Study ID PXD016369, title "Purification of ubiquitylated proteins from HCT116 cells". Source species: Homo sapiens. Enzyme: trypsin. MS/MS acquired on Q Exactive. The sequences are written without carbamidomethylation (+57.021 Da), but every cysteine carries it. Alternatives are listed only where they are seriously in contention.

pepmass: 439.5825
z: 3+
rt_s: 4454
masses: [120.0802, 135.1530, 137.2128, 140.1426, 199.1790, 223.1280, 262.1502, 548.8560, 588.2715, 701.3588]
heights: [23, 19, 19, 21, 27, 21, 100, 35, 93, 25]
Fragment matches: y2 262.1502; y5 588.2715; y6 701.3588; a2 199.1790; F immonium 120.0802
Top candidate: IIFK[GG]LPNDSR - 90%
Explained intensity: 70% | Cleavages seen: 3 of 9 | Species: Homo sapiens | Neutral mass: 1315.726 Da | Stretches of unproven order: I1-K4, P6-D8, S9-R10